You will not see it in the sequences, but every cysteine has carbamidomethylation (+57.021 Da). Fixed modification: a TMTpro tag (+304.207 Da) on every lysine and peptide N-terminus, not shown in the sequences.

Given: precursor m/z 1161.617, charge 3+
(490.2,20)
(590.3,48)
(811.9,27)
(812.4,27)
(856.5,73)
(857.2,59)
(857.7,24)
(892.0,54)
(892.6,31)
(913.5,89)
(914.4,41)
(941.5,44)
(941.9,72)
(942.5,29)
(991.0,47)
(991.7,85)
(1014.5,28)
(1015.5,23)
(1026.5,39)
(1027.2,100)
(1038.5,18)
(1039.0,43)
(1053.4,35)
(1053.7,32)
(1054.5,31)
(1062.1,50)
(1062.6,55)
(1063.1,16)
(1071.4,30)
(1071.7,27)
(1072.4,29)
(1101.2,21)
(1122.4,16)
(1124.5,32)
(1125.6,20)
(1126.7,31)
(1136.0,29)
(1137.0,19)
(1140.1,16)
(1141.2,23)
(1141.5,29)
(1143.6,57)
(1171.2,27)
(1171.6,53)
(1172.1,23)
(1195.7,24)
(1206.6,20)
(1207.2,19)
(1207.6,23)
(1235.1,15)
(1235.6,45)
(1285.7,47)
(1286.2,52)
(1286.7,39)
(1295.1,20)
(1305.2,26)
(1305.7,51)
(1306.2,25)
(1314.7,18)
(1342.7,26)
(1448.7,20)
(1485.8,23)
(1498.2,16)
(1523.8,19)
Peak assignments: 490.2 y4, 590.3 b3, 856.5 y8, 913.5 y9, 914.4 y9 13C, 941.9 b16²⁺, 991.0 b17²⁺, 1014.5 y10, 1015.5 y10 13C, 1026.5 b18²⁺, 1062.6 b19²⁺, 1071.4 y11, 1126.7 b20-H2O²⁺, 1136.0 b20²⁺, 1171.6 b21²⁺, 1195.7 y13-H2O, 1206.6 b22²⁺, 1235.1 b23²⁺ or y26-H2O²⁺, 1286.2 b24²⁺, 1305.2 b25-H2O²⁺, 1314.7 b25²⁺, 1342.7 y14-H2O, 1485.8 y16-NH3
Match: DGIPPVIADEESLAAVVAAFAAGTGPVAVDAER
Conf.: 0.60
Not ruled out: other (prob. 0.40)
Measured neutral mass: 3481.829 Da

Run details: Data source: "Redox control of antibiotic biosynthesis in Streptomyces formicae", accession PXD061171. Taxon: Streptomyces formicae. The sample: material: whole-cell biomass; medium: SFM agar; time: 5 days growth. Protease used: trypsin. The instrument was Orbitrap Eclipse, and the fragmentation method was CID. Fragment masses are of low resolution, good to about 0.5 m/z.